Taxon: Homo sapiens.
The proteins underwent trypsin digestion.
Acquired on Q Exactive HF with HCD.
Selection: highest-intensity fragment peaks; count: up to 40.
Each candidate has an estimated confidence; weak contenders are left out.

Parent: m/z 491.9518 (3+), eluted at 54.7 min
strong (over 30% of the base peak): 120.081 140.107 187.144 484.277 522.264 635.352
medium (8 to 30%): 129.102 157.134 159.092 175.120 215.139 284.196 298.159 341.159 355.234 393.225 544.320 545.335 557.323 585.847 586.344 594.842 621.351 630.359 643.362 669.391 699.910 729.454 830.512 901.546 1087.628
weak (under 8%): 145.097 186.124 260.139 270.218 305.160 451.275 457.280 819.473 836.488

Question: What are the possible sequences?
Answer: TLATWATK[+56.0262]ELRK
Estimated probability: 0.90

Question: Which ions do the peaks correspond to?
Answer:
  545.335 y4
  729.454 y5
  830.512 y6
  901.546 y7
  451.275 y7++
  1087.628 y8
  544.320 y8++
  594.842 y9++
  630.359 y10++
  215.139 b2
  129.102 y1-H2O
  621.351 y10-H2O++
  187.144 a2
  159.092 immonium W

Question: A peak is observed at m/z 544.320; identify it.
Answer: The annotation at m/z 544.320 is y8++, which stands for the last 8 residues (WATKELRK), charge 2+.

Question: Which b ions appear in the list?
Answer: b2.

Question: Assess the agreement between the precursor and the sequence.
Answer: The theoretical m/z is 491.9523, which gives an error of -1.0 ppm.